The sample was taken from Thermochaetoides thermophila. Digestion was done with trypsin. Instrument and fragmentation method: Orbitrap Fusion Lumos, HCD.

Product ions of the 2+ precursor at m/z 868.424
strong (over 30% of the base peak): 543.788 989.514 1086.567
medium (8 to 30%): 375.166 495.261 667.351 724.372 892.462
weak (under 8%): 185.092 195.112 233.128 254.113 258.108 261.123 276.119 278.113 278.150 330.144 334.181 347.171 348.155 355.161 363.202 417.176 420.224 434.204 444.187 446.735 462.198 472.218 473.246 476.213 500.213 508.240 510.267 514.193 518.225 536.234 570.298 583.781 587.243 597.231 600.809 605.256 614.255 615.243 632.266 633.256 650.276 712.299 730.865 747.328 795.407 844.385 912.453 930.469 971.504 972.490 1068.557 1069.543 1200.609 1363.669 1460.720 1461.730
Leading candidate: TSSPYNPPPAGPPPSNR
Match probability: 0.99
Monoisotopic mass: 1734.8325 Da | Cleavages seen: 11 of 16 | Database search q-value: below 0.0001 | From protein: Protein transport protein SEC31 (CTHT_0002660, G0RZE3) | Location: 1020-1036 | Measured neutral mass: 1734.833 Da | Residues whose order the peaks leave open: T1-S3, P14-R17
Peak annotations: y11 at 1086.57, y11++ at 543.79, y10 at 989.51, y10++ at 495.26, internal PYN at 375.17, y9 at 892.46, y6 at 667.35, y7 at 724.37, internal PY-CO at 233.13, y12 at 1200.61, internal PY at 261.12, internal SPYN at 462.20, y11-NH3 at 1069.54, internal SPY-H2O at 330.14, y9++ at 446.74, y5 at 570.30, b6-H2O at 632.27, y8 at 795.41, internal PPPA at 363.20, b3-H2O at 258.11, internal PPPAG at 420.22, y10-NH3 at 972.49, y13 at 1363.67, b6-NH3 at 633.26, internal SPY at 348.16, internal PYNP at 472.22, b5 at 536.23, y12++ at 600.81, internal PP at 195.11, y14 13C at 1461.73, y4 at 473.25, b7 at 747.33, y14++ at 730.87, internal YN at 278.11, b6 at 650.28, b5-H2O at 518.23, b3 at 276.12, y11-H2O at 1068.56, internal SP at 185.09, b4-H2O at 355.16, a5 at 508.24, y14 at 1460.72, y10-H2O at 971.50, b8 at 844.39